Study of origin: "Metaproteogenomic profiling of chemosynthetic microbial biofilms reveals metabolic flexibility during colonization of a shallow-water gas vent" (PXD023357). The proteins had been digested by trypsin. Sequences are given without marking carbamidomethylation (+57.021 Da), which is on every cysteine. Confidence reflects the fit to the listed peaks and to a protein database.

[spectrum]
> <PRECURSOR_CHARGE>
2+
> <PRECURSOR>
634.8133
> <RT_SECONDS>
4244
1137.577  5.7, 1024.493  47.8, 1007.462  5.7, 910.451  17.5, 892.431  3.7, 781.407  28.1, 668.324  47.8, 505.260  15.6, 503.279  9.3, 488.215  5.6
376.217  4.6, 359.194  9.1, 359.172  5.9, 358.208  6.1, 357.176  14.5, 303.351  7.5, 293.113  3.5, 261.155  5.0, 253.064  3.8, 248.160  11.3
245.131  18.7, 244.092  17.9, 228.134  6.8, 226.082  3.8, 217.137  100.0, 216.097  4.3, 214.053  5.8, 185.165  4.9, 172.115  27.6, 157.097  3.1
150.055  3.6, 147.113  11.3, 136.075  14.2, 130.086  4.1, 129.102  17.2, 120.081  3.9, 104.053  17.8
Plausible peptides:
- MLNEIYEQTK (confident, 99%)
PTMs: none; Elemental formula: C55H89N13O19S; Theoretical neutral mass: 1267.6118 Da; Intensity explained: 86%; Bonds covered: 9 of 9; Observed mass: 1267.612 Da; Order taken from the database: none
Ions assigned:
217.137,a2+
1024.493,y8+
668.324,y5+
781.407,y6+
245.131,b2+
244.092,NE internal
104.053,Imm-M
910.451,y7+
129.102,y1-H2O+
505.260,y4+
357.176,LNE internal
136.075,Imm-Y
147.113,y1+
248.160,y2+
359.194,y3-NH3+
228.134,LN internal
358.208,y3-H2O+
359.172,b3+
1137.577,y9+
1007.462,y8-NH3+
488.215,b4+
376.217,y3+
216.097,NE-CO internal
130.086,y1-NH3+
226.082,NE-H2O internal
892.431,y7-H2O+
293.113,YE internal